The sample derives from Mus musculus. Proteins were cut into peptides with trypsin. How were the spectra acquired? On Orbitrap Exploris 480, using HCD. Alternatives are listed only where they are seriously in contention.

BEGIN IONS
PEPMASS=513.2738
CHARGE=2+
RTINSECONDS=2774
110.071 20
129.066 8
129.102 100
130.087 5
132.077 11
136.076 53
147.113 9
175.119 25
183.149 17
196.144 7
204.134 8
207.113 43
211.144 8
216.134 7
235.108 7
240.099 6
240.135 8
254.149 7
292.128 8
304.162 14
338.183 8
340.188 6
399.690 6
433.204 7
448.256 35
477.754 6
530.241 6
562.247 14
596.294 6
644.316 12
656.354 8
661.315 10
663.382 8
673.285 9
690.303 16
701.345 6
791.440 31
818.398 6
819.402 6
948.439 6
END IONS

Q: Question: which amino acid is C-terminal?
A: Residue: lysine (K).

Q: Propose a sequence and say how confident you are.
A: AYGASKPFGK
How sure: 0.99
Lower-ranked matches: nothing close

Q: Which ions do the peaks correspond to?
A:
- 147.113: y1
- 204.134: y2
- 448.256: y4
- 663.382: y6
- 791.440: y8
- 477.754: y9²⁺
- 235.108: b2
- 292.128: b3
- 129.102: y1-H2O
- 130.087: y1-NH3
- 207.113: a2
- 136.076: immonium Y

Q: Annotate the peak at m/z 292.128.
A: The ion b3 gives the peak at m/z 292.128; it corresponds to the first 3 residues (AYG), charge 1+.